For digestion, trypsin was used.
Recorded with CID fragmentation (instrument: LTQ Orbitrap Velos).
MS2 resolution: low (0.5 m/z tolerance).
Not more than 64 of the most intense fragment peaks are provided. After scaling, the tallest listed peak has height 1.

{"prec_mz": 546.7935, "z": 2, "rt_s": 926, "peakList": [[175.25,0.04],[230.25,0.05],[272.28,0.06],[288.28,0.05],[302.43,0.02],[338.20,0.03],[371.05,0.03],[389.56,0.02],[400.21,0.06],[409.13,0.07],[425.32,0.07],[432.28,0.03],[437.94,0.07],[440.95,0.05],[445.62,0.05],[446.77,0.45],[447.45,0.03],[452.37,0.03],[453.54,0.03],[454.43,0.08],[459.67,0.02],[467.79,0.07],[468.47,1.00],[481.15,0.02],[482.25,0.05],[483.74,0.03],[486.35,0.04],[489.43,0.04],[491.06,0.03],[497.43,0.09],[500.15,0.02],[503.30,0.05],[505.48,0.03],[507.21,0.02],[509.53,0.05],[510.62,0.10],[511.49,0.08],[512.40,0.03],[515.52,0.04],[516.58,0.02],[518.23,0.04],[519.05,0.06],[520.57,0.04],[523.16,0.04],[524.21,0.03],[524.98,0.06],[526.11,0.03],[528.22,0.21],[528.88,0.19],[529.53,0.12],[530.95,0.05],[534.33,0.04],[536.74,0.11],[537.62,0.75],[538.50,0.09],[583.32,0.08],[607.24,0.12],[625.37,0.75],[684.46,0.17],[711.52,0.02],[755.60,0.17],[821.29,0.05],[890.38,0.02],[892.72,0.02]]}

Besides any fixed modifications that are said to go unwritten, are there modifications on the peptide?
No, none to report.

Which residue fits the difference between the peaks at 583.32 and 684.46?
Taking the difference yields 101.14, in agreement with threonine (T), residue mass 101.05.

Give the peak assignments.
175.25 (y1 +R); 272.28 (y2 +P); 468.47 (y4 +PV); 583.32 (y5 +D); 684.46 (y6 +T); 755.60 (y7 +A); 446.77 (y8 2+ +H); 497.43 (y9 2+ +T); 338.20 (b3 +VTH); 625.37 (b6 +ATD); 607.24 (b6-H2O); 537.62 (precursor-H2O 2+)

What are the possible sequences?
VTHATDPVPR
Assignment confidence: near certain, 99%

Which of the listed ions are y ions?
y1, y2, y4, y5, y6, y7, y8 and y9.